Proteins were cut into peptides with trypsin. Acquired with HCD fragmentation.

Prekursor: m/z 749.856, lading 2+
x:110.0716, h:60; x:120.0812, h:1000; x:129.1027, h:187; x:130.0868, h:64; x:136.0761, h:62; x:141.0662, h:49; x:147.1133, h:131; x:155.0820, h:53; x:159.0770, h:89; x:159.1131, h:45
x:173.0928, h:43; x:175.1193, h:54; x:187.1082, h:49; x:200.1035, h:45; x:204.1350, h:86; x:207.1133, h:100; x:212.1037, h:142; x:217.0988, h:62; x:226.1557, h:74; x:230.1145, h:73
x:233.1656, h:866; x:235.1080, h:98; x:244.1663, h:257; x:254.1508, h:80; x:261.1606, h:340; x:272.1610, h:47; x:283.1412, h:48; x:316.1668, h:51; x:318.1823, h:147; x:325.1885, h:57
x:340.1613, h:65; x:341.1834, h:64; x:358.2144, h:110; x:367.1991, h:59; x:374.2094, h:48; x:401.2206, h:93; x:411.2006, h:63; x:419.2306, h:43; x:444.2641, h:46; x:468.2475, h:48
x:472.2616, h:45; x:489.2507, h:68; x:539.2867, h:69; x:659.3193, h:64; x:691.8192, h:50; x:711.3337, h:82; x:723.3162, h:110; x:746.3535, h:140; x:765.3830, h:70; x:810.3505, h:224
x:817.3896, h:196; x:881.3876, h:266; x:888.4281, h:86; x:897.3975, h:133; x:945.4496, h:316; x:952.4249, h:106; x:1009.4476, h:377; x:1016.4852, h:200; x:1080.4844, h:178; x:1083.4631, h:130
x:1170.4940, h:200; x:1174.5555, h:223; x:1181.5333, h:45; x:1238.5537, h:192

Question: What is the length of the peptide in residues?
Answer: 15 residues in total.

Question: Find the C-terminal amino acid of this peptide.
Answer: The residue is lysine (K).

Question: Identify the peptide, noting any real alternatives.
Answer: FLGTAGAASSM(+15.99)MNPK
Confidence in the match: 0.95

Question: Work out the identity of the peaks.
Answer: y1 at 147.1133, y2 at 244.1663, y4 at 489.2507, y6 at 723.3162, y7 at 810.3505, y8 at 881.3876, y9 at 952.4249, y10 at 1009.4476, y11 at 1080.4844, y12 at 1181.5333, y13 at 1238.5537, b2 at 261.1606, b3 at 318.1823, b4 at 419.2306, y1-18 at 129.1027, y1-17 at 130.0868, y2-18 at 226.1557, y3-17 at 341.1834, y6-64 at 659.3193, y7-64 at 746.3535, y8-64 at 817.3896, y9-64 at 888.4281, y10-64 at 945.4496, y11-64 at 1016.4852, y13-64 at 1174.5555, b4-18 at 401.2206, b5-18 at 472.2616, a2 at 233.1656, internal-GT-18 at 141.0662, internal-TA-18 at 155.0820, internal-GT at 159.0770, internal-TA at 173.0928, internal-AGA at 200.1035, internal-NP at 212.1037, internal-GTA at 230.1145, internal-LGT-18 at 254.1508, internal-LGT at 272.1610, imm F at 120.0812

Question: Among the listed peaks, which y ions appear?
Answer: y1, y2, y4, y6, y7, y8, y9, y10, y11, y12 and y13.